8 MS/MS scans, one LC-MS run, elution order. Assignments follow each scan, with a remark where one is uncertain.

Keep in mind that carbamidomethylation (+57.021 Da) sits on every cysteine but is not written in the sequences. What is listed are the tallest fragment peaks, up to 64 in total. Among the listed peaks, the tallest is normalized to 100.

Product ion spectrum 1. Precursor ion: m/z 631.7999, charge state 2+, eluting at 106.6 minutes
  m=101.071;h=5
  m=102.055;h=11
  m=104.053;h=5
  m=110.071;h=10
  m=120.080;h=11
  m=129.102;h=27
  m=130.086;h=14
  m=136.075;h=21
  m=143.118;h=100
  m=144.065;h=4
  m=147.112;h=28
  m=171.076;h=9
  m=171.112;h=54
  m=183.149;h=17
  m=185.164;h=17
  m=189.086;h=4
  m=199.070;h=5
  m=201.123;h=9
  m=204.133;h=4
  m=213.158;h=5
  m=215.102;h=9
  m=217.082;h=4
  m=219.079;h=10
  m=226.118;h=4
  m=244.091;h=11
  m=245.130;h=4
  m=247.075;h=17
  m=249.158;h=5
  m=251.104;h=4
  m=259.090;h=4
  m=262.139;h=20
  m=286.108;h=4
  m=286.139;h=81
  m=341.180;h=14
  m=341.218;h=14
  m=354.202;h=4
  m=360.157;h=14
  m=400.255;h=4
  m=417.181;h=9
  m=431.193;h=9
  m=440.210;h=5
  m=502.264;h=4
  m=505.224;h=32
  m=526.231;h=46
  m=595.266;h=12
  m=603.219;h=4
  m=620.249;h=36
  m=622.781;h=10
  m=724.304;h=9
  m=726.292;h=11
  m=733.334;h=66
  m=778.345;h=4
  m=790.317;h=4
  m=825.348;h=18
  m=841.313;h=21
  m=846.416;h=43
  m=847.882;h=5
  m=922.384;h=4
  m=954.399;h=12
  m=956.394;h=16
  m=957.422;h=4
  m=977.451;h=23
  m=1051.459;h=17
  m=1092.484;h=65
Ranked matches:
1. AVDMLLDNEDK [99%]
Formula: C52H87N13O21S
Protein's organism: Homo sapiens
Residues the ladder does not order: A1-V2, N8-E9
Peak annotations: 147.11 -> y1 +K, 262.14 -> y2 +D, 505.22 -> y4 +NE, 620.25 -> y5 +D, 733.33 -> y6 +L, 846.42 -> y7 +L, 977.45 -> y8 +M, 1092.48 -> y9 +D, 171.11 -> b2 +AV, 286.14 -> b3 +D, 417.18 -> b4 +M, 129.10 -> y1-H2O, 130.09 -> y1-NH3, 603.22 -> y5-NH3, 143.12 -> a2, 215.10 -> internal-VD, 219.08 -> internal-DM-CO, 244.09 -> internal-NE, 245.13 -> internal-ML, 247.08 -> internal-DM, 360.16 -> internal-DML, 102.06 -> imm(E), 104.05 -> imm(M)

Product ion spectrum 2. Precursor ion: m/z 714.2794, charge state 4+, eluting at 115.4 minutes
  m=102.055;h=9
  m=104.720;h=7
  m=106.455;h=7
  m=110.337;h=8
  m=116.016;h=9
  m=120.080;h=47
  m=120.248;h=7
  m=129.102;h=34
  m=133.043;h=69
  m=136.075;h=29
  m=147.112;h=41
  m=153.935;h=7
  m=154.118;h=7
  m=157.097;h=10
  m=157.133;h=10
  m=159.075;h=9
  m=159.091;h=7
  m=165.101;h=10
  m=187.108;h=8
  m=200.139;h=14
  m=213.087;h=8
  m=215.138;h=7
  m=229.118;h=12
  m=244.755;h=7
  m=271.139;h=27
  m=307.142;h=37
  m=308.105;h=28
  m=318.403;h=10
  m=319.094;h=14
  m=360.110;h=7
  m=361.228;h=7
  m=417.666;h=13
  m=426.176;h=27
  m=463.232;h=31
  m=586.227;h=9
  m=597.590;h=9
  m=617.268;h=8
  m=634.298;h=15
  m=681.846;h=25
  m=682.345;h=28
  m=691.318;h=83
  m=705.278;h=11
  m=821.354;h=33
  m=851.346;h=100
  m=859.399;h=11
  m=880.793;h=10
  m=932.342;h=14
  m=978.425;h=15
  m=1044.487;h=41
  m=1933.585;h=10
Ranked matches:
1. FCECDNFNCDRSN[+0.9840]GLICGGNGVCK [65%]
2. FCECDN[+0.9840]FNCDRSNGLICGGNGVCK [10%]
3. FCECDNFN[+0.9840]CDRSNGLICGGNGVCK [10%]
Positional isomers that this scan does not fully resolve.
Protein's organism: Homo sapiens
Peak annotations (first sequence): 147.11 -> y1 +K, 307.14 -> y2 +C, 463.23 -> y4 +GV, 634.30 -> y6 +GN, 691.32 -> y7 +G, 851.35 -> y8 +C, 426.18 -> y8++, 308.11 -> b2 +FC, 129.10 -> y1-H2O, 617.27 -> y6-NH3, 417.67 -> y8-NH3++, 880.79 -> b14-NH3++, 157.10 -> internal-GV, 271.14 -> internal-NGV, 102.06 -> imm(E), 120.08 -> imm(F), 133.04 -> imm(C(cam))

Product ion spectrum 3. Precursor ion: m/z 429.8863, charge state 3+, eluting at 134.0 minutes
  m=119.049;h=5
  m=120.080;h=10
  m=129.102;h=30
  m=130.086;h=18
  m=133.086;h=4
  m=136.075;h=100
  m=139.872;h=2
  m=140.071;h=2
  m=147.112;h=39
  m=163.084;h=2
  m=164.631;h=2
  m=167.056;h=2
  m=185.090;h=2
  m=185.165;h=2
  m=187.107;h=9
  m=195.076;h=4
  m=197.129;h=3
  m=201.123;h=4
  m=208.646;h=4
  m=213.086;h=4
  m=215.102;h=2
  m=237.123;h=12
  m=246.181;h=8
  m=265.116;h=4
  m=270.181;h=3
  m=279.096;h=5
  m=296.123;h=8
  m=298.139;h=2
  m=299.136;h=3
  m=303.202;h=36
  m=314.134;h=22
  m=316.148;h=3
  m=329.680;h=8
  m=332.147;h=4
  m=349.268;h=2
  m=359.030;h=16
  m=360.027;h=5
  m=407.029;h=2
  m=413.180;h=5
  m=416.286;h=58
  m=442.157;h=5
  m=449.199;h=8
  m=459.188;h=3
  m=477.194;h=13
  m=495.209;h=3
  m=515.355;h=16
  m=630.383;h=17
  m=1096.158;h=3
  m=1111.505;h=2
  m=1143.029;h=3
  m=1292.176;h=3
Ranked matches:
1. ETTYYDVLGVK [99%]
Formula: C59H90N12O20
Protein's organism: Homo sapiens
Residues the ladder does not order: E1-T3
Peak annotations: 147.11 -> y1 +K, 246.18 -> y2 +V, 303.20 -> y3 +G, 416.29 -> y4 +L, 208.65 -> y4++, 515.36 -> y5 +V, 630.38 -> y6 +D, 332.15 -> b3 +ETT, 495.21 -> b4 +Y, 129.10 -> y1-H2O, 130.09 -> y1-NH3, 213.09 -> b2-H2O, 314.13 -> b3-H2O, 477.19 -> b4-H2O, 187.11 -> internal-DV-CO, 215.10 -> internal-DV, 237.12 -> internal-TY-CO, 265.12 -> internal-TY, 270.18 -> internal-VLG, 279.10 -> internal-YD, 442.16 -> internal-YYD, 136.08 -> imm(Y)

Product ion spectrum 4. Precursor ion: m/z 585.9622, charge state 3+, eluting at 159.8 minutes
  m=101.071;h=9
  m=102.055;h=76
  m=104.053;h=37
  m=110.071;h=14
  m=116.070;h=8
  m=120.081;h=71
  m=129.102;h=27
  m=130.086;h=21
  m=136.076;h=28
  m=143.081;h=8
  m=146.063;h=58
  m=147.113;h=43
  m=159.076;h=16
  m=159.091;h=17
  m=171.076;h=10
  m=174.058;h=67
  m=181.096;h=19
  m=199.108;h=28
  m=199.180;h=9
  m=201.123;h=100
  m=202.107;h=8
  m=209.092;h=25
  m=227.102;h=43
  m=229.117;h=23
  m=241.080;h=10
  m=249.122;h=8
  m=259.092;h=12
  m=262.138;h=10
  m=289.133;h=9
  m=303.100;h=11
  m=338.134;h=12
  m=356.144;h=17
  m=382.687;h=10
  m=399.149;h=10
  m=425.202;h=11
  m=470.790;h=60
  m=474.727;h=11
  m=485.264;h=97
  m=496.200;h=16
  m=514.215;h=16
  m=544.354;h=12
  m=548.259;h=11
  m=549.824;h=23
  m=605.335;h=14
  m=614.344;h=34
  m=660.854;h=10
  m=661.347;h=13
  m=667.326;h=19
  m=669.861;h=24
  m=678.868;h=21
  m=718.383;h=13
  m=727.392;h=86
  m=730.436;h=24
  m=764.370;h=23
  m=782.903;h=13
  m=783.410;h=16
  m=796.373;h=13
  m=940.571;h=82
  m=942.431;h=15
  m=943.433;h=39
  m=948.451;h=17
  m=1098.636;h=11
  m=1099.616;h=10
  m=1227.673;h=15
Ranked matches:
1. [+42.0106]-MEPEEGTPLWRLQK [99%]
Formula: C78H122N20O24S
Protein's organism: Homo sapiens
Residues the ladder does not order: G6-T7, P8-L9, R11-Q13
Peak annotations: 147.11 -> y1 +K, 544.35 -> y4 +RLQ, 730.44 -> y5 +W, 940.57 -> y7 +PL, 470.79 -> y7++, 1098.64 -> y9 +GT, 549.82 -> y9++, 1227.67 -> y10 +E, 614.34 -> y10++, 678.87 -> y11++ +E, 727.39 -> y12++ +P, 485.26 -> y12+++, 174.06 -> b1 +[+42.0106]-M, 303.10 -> b2 +E, 129.10 -> y1-H2O, 130.09 -> y1-NH3, 605.34 -> y10-H2O++, 669.86 -> y11-H2O++, 718.38 -> y12-H2O++, 782.90 -> y13-H2O++, 146.06 -> a1, 159.08 -> internal-GT, 181.10 -> internal-TP-H2O, 199.11 -> internal-TP, 209.09 -> internal-EP-H2O, 227.10 -> internal-EP, 241.08 -> internal-EE-H2O, 259.09 -> internal-EE, 338.13 -> internal-EPE-H2O, 356.14 -> internal-EPE, 514.22 -> internal-PEEGT, 101.07 -> imm(Q), 102.06 -> imm(E), 104.05 -> imm(M), 159.09 -> imm(W), 783.41 -> y13-H2O++ isotope

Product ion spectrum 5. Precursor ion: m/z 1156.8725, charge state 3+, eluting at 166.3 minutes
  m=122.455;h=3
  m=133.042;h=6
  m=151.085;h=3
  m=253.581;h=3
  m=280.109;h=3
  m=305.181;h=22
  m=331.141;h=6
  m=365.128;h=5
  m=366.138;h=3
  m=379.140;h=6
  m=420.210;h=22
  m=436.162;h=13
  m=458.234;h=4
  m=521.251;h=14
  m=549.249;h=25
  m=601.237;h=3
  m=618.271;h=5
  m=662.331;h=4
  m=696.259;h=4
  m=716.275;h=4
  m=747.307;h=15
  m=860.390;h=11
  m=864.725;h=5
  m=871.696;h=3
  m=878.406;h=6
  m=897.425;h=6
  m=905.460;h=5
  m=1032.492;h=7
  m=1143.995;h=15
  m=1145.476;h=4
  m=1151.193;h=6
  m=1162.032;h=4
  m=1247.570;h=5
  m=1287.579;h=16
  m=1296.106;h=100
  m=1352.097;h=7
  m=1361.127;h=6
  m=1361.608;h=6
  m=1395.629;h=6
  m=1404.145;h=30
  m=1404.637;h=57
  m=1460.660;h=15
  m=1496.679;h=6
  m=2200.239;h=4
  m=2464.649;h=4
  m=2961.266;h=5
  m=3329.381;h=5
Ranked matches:
1. IGCFALSEPGNGSDAGAASTTARAEGDSWVLN[+0.9840]GTK [90%]
Formula: C145H226N42O55S
Protein's organism: Homo sapiens
Residues the ladder does not order: I1-C3, F4-A5, S7-E8, G12-A18, S19-D27, S28-L31, G33-K35
Peak annotations: 305.18 -> y3 +GTK, 420.21 -> y4 +N[+0.9840], 905.46 -> y8, 897.43 -> y17++, 1162.03 -> y24++, 1247.57 -> y26++ +GN, 1296.11 -> y27++ +P, 1404.15 -> y29++ +SE, 1460.66 -> y30++ +L, 331.14 -> b3 +IGC, 549.25 -> b5 +FA, 662.33 -> b6 +L, 878.41 -> b8 +SE, 1032.49 -> b10 +PG, 1287.58 -> y27-NH3++, 1352.10 -> y28-NH3++, 1395.63 -> y29-NH3++, 860.39 -> b8-H2O, 521.25 -> a5, 1151.19 -> p-NH3+++, 365.13 -> internal-GCF, 379.14 -> internal-CFA, 436.16 -> internal-GCFA, 133.04 -> imm(C(cam)), 1404.64 -> y29++ isotope

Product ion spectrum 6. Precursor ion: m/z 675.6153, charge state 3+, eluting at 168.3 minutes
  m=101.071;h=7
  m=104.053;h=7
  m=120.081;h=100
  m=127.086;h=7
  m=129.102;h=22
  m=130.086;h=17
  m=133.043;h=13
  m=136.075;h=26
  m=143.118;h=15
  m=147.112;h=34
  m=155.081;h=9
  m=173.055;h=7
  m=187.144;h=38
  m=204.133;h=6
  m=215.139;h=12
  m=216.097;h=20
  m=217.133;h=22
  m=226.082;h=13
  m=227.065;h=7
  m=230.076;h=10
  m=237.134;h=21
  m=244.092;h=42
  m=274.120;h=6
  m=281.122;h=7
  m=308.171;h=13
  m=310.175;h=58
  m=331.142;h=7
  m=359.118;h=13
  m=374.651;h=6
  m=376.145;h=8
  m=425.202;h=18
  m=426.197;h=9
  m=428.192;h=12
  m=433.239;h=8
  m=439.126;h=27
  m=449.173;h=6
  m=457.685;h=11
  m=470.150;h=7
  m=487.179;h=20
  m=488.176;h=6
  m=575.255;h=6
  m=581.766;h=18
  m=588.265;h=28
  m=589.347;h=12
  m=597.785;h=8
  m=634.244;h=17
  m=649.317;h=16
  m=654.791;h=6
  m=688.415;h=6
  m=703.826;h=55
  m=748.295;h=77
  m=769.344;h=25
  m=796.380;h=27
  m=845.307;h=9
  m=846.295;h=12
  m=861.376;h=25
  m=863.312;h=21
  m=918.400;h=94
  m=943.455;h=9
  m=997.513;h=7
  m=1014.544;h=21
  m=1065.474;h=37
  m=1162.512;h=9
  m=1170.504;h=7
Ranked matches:
1. NEDQFGN[+0.9840]GPFGLCYDYK [99%]
Formula: C90H121N21O31S
Protein's organism: Homo sapiens
Residues the ladder does not order: N1-E2, G6-G8
Peak annotations: 147.11 -> y1 +K, 310.18 -> y2 +Y, 425.20 -> y3 +D, 588.27 -> y4 +Y, 748.30 -> y5 +C, 374.65 -> y5++, 861.38 -> y6 +L, 918.40 -> y7 +G, 1065.47 -> y8 +F, 1162.51 -> y9 +P, 581.77 -> y9++, 244.09 -> b2 +NE, 359.12 -> b3 +D, 487.18 -> b4 +Q, 634.24 -> b5 +F, 863.31 -> b8 +GN[+0.9840]G, 129.10 -> y1-H2O, 130.09 -> y1-NH3, 226.08 -> b2-H2O, 227.07 -> b2-NH3, 470.15 -> b4-NH3, 845.31 -> b8-H2O, 846.30 -> b8-NH3, 216.10 -> a2, 127.09 -> internal-GP-CO, 155.08 -> internal-GP, 173.06 -> internal-GN[+0.9840], 230.08 -> internal-GN[+0.9840]G, 274.12 -> internal-LC, 331.14 -> internal-GLC, 439.13 -> internal-CYD, 101.07 -> imm(Q), 120.08 -> imm(F), 133.04 -> imm(C(cam)), 136.08 -> imm(Y)

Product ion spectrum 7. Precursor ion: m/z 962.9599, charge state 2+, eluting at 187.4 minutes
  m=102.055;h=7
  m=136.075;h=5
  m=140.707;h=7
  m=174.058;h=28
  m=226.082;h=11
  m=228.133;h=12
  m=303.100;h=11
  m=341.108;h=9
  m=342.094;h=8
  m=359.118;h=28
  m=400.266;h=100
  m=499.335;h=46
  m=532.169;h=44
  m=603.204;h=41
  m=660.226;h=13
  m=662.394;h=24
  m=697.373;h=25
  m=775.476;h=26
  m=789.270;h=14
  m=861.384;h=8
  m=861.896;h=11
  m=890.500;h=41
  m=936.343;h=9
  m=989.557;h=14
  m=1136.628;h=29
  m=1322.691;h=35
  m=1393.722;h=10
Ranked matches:
1. [+43.0058]-MQNDAGEFVDLYVPRK [99%]
Formula: C84H129N23O27S
Protein's organism: Homo sapiens
Residues the ladder does not order: M1-D4, P14-K16
Peak annotations: 400.27 -> y3 +PRK, 499.34 -> y4 +V, 662.39 -> y5 +Y, 775.48 -> y6 +L, 890.50 -> y7 +D, 989.56 -> y8 +V, 1136.63 -> y9 +F, 1322.69 -> y11 +GE, 1393.72 -> y12 +A, 697.37 -> y12++, 532.17 -> b4, 603.20 -> b5 +A, 660.23 -> b6 +G, 789.27 -> b7 +E, 936.34 -> b8 +F, 102.06 -> imm(E), 136.08 -> imm(Y)

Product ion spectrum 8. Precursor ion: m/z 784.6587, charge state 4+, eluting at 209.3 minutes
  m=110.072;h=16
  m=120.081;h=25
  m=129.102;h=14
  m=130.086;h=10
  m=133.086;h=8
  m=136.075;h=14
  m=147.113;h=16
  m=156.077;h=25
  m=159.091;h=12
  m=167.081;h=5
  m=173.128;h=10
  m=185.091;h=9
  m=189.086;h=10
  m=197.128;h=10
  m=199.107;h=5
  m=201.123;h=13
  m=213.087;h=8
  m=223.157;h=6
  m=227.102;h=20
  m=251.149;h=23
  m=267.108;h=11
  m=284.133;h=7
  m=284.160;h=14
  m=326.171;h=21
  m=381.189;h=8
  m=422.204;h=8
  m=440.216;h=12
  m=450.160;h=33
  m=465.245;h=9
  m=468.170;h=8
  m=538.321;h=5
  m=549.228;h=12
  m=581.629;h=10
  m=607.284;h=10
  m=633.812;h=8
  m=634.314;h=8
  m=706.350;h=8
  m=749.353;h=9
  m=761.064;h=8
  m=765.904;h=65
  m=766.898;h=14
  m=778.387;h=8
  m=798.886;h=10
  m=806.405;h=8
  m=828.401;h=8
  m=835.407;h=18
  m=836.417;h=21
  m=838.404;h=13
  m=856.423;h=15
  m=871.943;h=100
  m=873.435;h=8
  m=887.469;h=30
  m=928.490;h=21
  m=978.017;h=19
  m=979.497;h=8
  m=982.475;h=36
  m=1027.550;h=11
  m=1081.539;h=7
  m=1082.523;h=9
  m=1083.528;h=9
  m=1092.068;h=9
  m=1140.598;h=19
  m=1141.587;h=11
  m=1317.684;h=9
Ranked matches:
1. TSLSSPPWPEVVLPDPVEETRHHAEVVK [90%]
Formula: C141H219N37O44
Protein's organism: Homo sapiens
Residues the ladder does not order: T1-S2, L3-S5, P6-W8, P14-D15, P16-E25
Peak annotations: 147.11 -> y1 +K, 173.13 -> y3++ +VV, 765.90 -> y13++, 871.94 -> y15++ +PD, 581.63 -> y15+++, 928.49 -> y16++ +L, 978.02 -> y17++ +V, 1027.55 -> y18++ +V, 1092.07 -> y19++ +E, 1140.60 -> y20++ +P, 887.47 -> y23+++ +PPW, 189.09 -> b2 +TS, 856.42 -> b8, 1082.52 -> b10 +PE, 129.10 -> y1-H2O, 130.09 -> y1-NH3, 284.16 -> b3-H2O, 838.40 -> b8-H2O, 167.08 -> internal-SP-H2O, 185.09 -> internal-SP, 197.13 -> internal-PV, 199.11 -> internal-PE-CO, 201.12 -> internal-SL, 213.09 -> internal-PD, 227.10 -> internal-PE, 326.17 -> internal-PEV, 381.19 -> internal-PPW, 538.32 -> internal-PEVVL, 607.28 -> internal-PPWPE, 706.35 -> internal-PPWPEV, 110.07 -> imm(H), 159.09 -> imm(W), 1083.53 -> b10 isotope

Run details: Organism(s): Homo sapiens. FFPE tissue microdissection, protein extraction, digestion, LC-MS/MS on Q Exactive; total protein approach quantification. The sample: material: colorectal tissue, microdissected cells (FFPE); clinical group: normal mucosa. The digest was prepared with trypsin. The technique used to fragment the peptides was HCD.